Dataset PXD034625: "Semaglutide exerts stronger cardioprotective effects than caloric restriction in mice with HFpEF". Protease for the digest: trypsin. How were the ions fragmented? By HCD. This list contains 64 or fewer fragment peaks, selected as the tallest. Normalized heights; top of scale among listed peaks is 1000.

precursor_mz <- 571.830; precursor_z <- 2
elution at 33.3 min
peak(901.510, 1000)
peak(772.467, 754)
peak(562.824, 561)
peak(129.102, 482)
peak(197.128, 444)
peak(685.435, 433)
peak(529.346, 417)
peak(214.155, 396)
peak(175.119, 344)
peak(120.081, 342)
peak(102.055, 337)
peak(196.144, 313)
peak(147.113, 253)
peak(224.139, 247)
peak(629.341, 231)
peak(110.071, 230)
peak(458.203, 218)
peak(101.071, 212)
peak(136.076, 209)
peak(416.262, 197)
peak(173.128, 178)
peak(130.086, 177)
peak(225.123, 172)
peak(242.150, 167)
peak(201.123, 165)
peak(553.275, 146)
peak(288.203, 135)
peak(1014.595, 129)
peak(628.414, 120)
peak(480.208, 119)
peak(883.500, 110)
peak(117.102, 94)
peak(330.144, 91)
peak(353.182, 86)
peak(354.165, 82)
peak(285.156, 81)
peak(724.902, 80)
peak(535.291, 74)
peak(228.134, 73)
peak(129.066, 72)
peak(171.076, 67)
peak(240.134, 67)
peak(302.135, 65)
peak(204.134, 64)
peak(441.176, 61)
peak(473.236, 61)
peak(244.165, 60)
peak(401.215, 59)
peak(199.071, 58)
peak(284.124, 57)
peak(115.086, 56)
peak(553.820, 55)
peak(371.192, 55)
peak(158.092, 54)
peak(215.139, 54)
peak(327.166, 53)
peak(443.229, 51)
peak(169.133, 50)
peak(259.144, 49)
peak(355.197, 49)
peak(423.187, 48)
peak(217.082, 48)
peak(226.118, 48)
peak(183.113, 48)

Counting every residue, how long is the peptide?
10 residues long.

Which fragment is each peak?
mz,ion
175.119,y1 +R
288.203,y2 +I
416.262,y3 +Q
529.346,y4 +L
628.414,y5 +V
685.435,y6 +G
772.467,y7 +S
901.510,y8 +E
1014.595,y9 +L
242.150,b2 +QL
371.192,b3 +E
158.092,y1-NH3
883.500,y8-H2O
224.139,b2-H2O
225.123,b2-NH3
353.182,b3-H2O
354.165,b3-NH3
101.071,a1
214.155,a2
562.824,precursor-H2O++
199.071,int ES-H2O
217.082,int ES
102.055,immonium E

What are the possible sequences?
QLESGVLQIR [0.99]

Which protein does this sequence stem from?
Roundabout homolog 1 (Robo1, O89026), residues 465 to 474.

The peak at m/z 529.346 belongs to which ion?
m/z 529.346 is due to y4, that is, the last 4 residues (LQIR), charge 1+.

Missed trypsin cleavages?
None present.